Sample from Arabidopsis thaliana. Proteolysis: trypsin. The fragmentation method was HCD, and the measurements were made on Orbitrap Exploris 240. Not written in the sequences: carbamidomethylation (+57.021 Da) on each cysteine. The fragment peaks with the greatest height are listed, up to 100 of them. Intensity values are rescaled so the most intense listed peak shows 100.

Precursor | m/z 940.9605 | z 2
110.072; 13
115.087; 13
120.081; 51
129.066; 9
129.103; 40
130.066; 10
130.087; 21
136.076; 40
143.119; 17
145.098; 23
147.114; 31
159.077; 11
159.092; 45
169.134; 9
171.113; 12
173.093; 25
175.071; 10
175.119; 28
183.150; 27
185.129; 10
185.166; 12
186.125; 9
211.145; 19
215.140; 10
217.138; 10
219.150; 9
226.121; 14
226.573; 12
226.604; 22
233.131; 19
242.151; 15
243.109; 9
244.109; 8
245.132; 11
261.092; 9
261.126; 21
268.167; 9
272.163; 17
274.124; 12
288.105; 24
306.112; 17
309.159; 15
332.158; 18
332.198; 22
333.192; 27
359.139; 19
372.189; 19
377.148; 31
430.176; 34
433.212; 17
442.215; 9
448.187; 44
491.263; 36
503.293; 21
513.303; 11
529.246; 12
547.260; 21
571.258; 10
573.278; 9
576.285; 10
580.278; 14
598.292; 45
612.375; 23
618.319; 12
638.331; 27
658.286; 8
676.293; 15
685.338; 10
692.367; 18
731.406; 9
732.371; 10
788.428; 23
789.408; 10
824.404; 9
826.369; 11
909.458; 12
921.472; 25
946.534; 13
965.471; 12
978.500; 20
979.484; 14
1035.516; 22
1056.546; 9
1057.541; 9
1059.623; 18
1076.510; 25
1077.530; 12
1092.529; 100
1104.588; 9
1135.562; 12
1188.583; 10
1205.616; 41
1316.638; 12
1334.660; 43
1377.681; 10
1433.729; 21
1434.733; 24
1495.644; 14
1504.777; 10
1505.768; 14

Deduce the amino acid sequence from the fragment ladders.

Precursor: m/z 940.9605; charge: 2+; neutral mass: 1879.906 Da.

y ions read from the C-terminal end; the starting point is water plus a proton (19.018):
y1 147.114: +128.096 = K
y2 333.192: +186.078 = W
y4 491.263: +158.071 = a gap consistent with A + S, or G + T
y5 638.331: +147.068 = F
y6 824.404: +186.073 = W
y7 921.472: +97.068 = P
y8 978.500: +57.028 = G
y9 1035.516: +57.016 = G
y10 1092.529: +57.013 = G
y11 1205.616: +113.087 = L/I
y12 1334.660: +129.044 = E
y13 1433.729: +99.069 = V
y14 1504.777: +71.048 = A
Going from the last y ion to the whole peptide (MH+): 376.14 = residues not identified by this step

b series, N-terminal end first, starting from the mass of a proton (1.007):
b2 175.071: +174.064 = maybe S + S
b3 306.112: +131.041 = M
b4 377.148: +71.036 = A
b5 448.187: +71.039 = A
b6 547.260: +99.073 = V
b7 676.293: +129.033 = E

What the steps support is [gap 174.064]MAAVELGGGPWF[gap 158.071]WK; they leave the rest open. Read L as L or I.

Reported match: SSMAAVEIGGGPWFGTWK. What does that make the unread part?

SS weighs 174.064, for the gap of 174.064.
GT weighs 158.069, for the gap of 158.071.
Calculated mass 1879.893 Da; observed 1879.906 Da.

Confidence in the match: near certain
Ion assignments:
ion	m/z
Imm-F	120.081
y1-H2O	129.103
y1-NH3	130.087
internal AV-CO	143.119
y1	147.114
internal GT	159.077
Imm-W	159.092
internal AV	171.113
b2	175.071
internal AAV	242.151
internal MAA	274.124
b3-H2O	288.105
b3	306.112
y2	333.192
b4-H2O	359.139
b4	377.148
b5-H2O	430.176
b5	448.187
y4	491.263
b6-H2O	529.246
b6	547.260
y5	638.331
b7-H2O	658.286
b7	676.293
y6	824.404
y7	921.472
y8	978.500
y9	1035.516
y10	1092.529
y11-NH3	1188.583
y11	1205.616
y12-H2O	1316.638
y12	1334.660
y13	1433.729
y13 13C	1434.733
y14	1504.777
y14 13C	1505.768